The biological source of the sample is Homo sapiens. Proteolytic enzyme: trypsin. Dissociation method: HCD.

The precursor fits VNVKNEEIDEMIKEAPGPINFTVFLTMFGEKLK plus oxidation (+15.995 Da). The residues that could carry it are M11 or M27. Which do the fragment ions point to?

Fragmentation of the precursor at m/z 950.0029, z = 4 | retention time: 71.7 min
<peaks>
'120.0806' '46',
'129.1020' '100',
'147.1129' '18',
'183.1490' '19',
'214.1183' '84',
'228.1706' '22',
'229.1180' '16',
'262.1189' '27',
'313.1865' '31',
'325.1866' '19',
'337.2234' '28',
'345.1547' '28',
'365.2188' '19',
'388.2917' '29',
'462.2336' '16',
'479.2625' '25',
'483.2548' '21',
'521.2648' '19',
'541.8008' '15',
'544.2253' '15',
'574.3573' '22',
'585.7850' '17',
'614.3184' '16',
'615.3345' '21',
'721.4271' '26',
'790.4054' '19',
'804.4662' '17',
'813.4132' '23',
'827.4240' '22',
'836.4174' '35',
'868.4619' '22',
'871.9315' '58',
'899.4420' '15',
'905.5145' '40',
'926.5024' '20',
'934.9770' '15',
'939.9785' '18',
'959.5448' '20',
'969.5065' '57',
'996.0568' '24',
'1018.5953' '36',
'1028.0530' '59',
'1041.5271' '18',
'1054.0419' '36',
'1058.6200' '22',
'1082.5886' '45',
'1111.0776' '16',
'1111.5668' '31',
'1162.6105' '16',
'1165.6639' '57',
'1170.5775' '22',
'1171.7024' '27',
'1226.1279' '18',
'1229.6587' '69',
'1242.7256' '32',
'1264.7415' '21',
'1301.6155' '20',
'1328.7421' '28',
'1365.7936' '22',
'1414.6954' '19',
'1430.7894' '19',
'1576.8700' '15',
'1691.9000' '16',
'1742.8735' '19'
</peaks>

The answer is M27, corresponding to VNVKNEEIDEMIKEAPGPINFTVFLTM[Oxidation]FGEKLK. Checked against b15++ at 871.9315, y18++ at 1028.0530 and y10 at 1229.6587: M27 fits, no fit for M11.

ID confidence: good, 90%
Marked peaks:
imm F	120.0806
y1-H2O	129.1020
y1	147.1129
b2	214.1183
internal VK	228.1706
internal ID	229.1180
internal NF	262.1189
b3	313.1865
internal PIN	325.1866
internal PGPI	365.2188
y3	388.2917
internal NFTV	462.2336
internal PGPIN	479.2625
b9++	521.2648
y9++	541.8008
y5	574.3573
b10++	585.7850
y10++	615.3345
y6	721.4271
y7-CH4SO	804.4662
b7	813.4132
b14-H2O++	827.4240
b14++	836.4174
y7	868.4619
b15++	871.9315
y8-CH4SO	905.5145
b8	926.5024
b17-H2O++	939.9785
y8	969.5065
y18-CH4SO++	996.0568
y9-CH4SO	1018.5953
y18++	1028.0530
b9	1041.5271
b19++	1054.0419
y9	1082.5886
b20++	1111.0776
y10-CH4SO	1165.6639
b10	1170.5775
b22-H2O++	1226.1279
y10	1229.6587
b11	1301.6155
y11	1328.7421
b12	1414.6954
y13	1576.8700
b15	1742.8735